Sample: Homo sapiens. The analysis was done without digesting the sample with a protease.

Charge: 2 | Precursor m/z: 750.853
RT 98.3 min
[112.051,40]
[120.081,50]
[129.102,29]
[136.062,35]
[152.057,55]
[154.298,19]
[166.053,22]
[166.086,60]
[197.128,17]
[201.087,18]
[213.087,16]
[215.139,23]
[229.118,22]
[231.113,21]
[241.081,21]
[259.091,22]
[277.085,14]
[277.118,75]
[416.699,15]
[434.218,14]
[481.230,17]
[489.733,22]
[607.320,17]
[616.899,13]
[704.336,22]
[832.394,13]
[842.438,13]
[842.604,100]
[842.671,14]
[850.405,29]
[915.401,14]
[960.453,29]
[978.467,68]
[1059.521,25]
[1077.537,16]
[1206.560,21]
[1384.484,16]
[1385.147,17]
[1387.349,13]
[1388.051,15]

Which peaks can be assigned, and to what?
277.118 is y2-H2O | 978.467 is b9 | 166.086 is y1 | 120.081 is Imm-F | 960.453 is b9-H2O | 850.405 is b8 | 1059.521 is b10-H2O | 215.139 is a2 | 704.336 is b7-H2O | 229.118 is int. LD | 259.091 is int. EE | 489.733 is b9 2+ | 1206.560 is b11 | 241.081 is int. EE-H2O | 481.230 is b9-NH3 2+ | 607.320 is b6 | 1077.537 is b10 | 416.699 is b8-H2O 2+ | 832.394 is b8-H2O

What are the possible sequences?
#1 ELGGHLDQQVEEF (almost certain)

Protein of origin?
Apolipoprotein A-IV (APOA4, P06727), residues 291 to 303.